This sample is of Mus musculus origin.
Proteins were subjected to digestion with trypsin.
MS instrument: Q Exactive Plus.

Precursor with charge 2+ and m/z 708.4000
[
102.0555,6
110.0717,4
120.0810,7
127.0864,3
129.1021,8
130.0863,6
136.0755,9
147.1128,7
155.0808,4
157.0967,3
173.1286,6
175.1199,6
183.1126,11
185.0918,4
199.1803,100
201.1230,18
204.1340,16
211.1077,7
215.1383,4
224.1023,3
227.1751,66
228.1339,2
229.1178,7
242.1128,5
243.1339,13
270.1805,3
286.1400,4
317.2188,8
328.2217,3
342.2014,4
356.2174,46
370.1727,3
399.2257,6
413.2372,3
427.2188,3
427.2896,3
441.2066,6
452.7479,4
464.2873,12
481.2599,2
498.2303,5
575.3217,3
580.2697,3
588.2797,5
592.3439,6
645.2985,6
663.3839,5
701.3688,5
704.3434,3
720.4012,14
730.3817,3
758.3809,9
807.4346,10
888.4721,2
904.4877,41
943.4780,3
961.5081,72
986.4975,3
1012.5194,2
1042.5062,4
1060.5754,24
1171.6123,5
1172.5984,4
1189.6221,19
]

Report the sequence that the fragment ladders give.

The precursor ion (m/z 708.4000, charge 2+) has a neutral mass of 1414.785 Da.

With water plus a proton (19.018) as the starting point, the y ladder from the C-terminus reads:
y1 147.1128: +128.0950 = K
y2 204.1340: +57.0212 = G
y3 317.2188: +113.0848 = L/I
y4 464.2873: +147.0685 = F
y5 592.3439: +128.0566 = Q
y6 663.3839: +71.0400 = A
y7 720.4012: +57.0173 = G
y8 807.4346: +87.0334 = S
y9 904.4877: +97.0531 = P
y10 961.5081: +57.0204 = G
y11 1060.5754: +99.0673 = V
y12 1189.6221: +129.0467 = E
Gap from the last y ion to MH+: 226.17 = a gap consistent with L/I + L/I

Reading the b ions from the N-terminus, with a proton (1.007) as the start:
b2 227.1751: +226.1678 = a gap consistent with L/I + L/I
b3 356.2174: +129.0423 = E

What the steps support is (226.1678 Da)EVGPSGAQFLGK; they leave the rest open. L is written for L/I.

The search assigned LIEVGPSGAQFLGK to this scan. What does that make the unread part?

LI accounts for the 226.1678 gap (calc. 226.168).
Peptide mass: 1414.782 Da (calculated).

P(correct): 99%
Fragment matches:
* 147.1128 = y1
* 204.1340 = y2
* 317.2188 = y3
* 464.2873 = y4
* 592.3439 = y5
* 663.3839 = y6
* 720.4012 = y7
* 807.4346 = y8
* 904.4877 = y9
* 452.7479 = y9 2+
* 961.5081 = y10
* 481.2599 = y10 2+
* 1060.5754 = y11
* 1189.6221 = y12
* 227.1751 = b2
* 356.2174 = b3
* 129.1021 = y1-H2O
* 130.0863 = y1-NH3
* 575.3217 = y5-NH3
* 1171.6123 = y12-H2O
* 1172.5984 = y12-NH3
* 199.1803 = a2
* 328.2217 = a3
* 127.0864 = int GP-CO
* 155.0808 = int GP
* 157.0967 = int VG
* 185.0918 = int PS
* 201.1230 = int EV-CO
* 211.1077 = int EV-H2O
* 215.1383 = int IE-CO
* 224.1023 = int GPS-H2O
* 229.1178 = int EV
* 242.1128 = int GPS
* 243.1339 = int IE
* 286.1400 = int EVG
* 342.2014 = int IEV
* 399.2257 = int IEVG
* 441.2066 = int PSGAQ
* 588.2797 = int PSGAQF
* 102.0555 = immonium E
* 120.0810 = immonium F